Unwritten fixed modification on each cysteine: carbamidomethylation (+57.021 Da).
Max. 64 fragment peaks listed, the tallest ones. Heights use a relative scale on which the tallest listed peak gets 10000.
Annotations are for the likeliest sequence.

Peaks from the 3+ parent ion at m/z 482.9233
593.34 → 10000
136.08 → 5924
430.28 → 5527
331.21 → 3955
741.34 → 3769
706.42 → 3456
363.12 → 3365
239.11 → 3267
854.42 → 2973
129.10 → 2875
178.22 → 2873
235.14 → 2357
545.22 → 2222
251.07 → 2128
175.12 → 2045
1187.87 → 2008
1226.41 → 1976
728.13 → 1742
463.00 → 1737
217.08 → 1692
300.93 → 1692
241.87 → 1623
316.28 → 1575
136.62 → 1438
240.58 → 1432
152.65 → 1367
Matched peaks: Imm-Y (136.08), y1 (175.12), a2 (217.08), y3 (331.21), y4 (430.28), b5 (545.22), y5 (593.34), y6 (706.42), b7 (741.34), b8 (854.42)
Top candidate: DEGKDPVLYVVGR
Est. probability: 0.99
Mods: none; Formula: C64H103N17O21; Calculated monoisotopic mass: 1445.7514 Da; Share of listed intensity explained: 55%; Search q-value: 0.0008; Protein: ATP synthase gamma chain (atpG, A0R201); Taxon: Mycolicibacterium smegmatis; Neutral mass: 1445.748 Da; Stretches of unproven order: D1-D5, P6-V7, V11-G12

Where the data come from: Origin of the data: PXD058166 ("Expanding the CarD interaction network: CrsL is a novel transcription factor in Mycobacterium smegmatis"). The sample was taken from Mycolicibacterium smegmatis. Protein cleavage by trypsin. Acquired on Orbitrap Fusion Lumos with HCD.